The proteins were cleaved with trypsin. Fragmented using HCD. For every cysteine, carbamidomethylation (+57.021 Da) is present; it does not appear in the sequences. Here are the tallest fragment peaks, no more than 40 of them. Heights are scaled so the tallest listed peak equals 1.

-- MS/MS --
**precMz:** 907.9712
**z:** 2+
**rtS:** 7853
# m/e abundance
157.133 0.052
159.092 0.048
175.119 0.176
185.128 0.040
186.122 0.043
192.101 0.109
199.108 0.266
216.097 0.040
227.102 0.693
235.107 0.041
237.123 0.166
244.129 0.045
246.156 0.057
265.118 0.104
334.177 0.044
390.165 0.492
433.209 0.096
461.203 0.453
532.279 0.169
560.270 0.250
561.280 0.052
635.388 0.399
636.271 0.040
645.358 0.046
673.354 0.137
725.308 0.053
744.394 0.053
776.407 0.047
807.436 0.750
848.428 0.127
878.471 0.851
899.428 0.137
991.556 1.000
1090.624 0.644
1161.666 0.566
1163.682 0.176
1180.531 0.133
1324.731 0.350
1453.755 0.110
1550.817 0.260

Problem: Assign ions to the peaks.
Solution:
175.12  y1 +R
246.16  y2 +A
635.39  y5 +YLL
807.44  y7 +GD
878.47  y8 +A
991.56  y9 +L
1090.62  y10 +V
1161.67  y11 +A
1324.73  y12 +Y
1453.76  y13 +E
1550.82  y14 +P
265.12  b2 +YT
725.31  b6
636.27  b5-H2O
237.12  a2
334.18  a3
157.13  int LA-CO
185.13  int LA
199.11  int TP
227.10  int PE
235.11  int YA
390.17  int PEY
461.20  int PEYA
560.27  int PEYAV
673.35  int PEYAVL

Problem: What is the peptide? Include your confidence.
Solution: YTPEYAVLAGDYLLAR
P(correct): 99%

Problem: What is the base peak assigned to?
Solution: Peak at m/z 991.556, assigned y9: the last 9 residues (LAGDYLLAR), charge 1+.

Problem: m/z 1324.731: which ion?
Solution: m/z: 1324.731 | Ion: y12 | Description: the last 12 residues (YAVLAGDYLLAR), charge 1+

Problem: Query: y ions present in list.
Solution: y1, y2, y5, y7, y8, y9, y10, y11, y12, y13 and y14.